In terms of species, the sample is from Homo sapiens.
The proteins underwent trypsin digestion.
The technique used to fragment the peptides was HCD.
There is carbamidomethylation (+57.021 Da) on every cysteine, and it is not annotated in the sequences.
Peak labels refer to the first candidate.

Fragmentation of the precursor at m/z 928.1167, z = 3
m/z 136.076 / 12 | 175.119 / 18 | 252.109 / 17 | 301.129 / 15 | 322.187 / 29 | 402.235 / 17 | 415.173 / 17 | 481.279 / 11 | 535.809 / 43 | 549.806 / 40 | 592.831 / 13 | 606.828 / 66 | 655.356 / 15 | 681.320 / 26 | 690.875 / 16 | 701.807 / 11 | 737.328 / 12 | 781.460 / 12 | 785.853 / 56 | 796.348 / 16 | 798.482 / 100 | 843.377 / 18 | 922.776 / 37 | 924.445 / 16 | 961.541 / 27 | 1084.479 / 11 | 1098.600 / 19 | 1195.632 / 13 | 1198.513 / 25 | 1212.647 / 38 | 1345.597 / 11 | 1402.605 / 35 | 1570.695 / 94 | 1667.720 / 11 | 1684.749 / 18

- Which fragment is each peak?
  175.119 is y1 +R, 322.187 is y2 +F, 681.320 is y5 +ETE, 796.348 is y6 +D, 924.445 is y7 +K, 1084.479 is y8 +C, 1198.513 is y9 +N, 1345.597 is y10 +F, 1402.605 is y11 +G, 701.807 is y11²⁺, 737.328 is y12²⁺ +A, 1570.695 is y13 +P, 785.853 is y13²⁺, 1684.749 is y14 +N, 798.482 is b7, 961.541 is b8 +Y, 481.279 is b8²⁺, 1098.600 is b9 +H, 549.806 is b9²⁺, 1212.647 is b10 +N, 606.828 is b10²⁺, 655.356 is b11²⁺ +P, 690.875 is b12²⁺ +A, 1667.720 is y14-NH3, 781.460 is b7-NH3, 1195.632 is b10-NH3, 252.109 is int(HN), 301.129 is int(YH), 415.173 is int(YHN), 136.076 is Y immonium

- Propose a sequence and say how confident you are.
  RKLTALDYHNPAGFNCKDETEFR
Reliability: secure

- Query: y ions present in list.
  y1, y2, y5, y6, y7, y8, y9, y10, y11, y12, y13 and y14.

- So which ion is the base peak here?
  The peak at m/z 798.482 comes from b7, that is, the first 7 residues (RKLTALD), charge 1+.